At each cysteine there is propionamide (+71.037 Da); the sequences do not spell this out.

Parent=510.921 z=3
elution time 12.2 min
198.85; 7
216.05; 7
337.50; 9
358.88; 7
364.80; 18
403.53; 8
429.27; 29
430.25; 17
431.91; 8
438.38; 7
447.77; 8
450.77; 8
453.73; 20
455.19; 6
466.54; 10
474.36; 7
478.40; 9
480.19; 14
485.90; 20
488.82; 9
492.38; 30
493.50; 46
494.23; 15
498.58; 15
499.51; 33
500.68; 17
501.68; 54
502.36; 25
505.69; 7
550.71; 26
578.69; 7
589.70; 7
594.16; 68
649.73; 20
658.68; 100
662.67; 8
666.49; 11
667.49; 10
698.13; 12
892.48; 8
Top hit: TNESEIEGRPTAAR (very likely)
Formula: C61H103N21O25; Bonds covered: 6 of 13; Protein: Protein translocase subunit SecA (secA, A0A4P9CCC2); Residues: 812-825; Species: Eubacterium maltosivorans; Neutral mass: 1529.741 Da; Residues whose order the peaks leave open: T1-N2, G8-R14
Labelled peaks:
m/z 658.68: y12^2
m/z 594.16: y11^2
m/z 429.27: y8^2
m/z 550.71: y10^2
m/z 485.90: y9^2
m/z 364.80: y7^2
m/z 216.05: b2

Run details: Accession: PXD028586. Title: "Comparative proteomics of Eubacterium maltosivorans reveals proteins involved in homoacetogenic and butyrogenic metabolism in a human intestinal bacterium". Taxonomy: Eubacterium maltosivorans. The proteins were cleaved with trypsin. The peptide ions were fragmented by CID; the mass spectrometer was LTQ Orbitrap. MS2 resolution: low (0.5 m/z tolerance).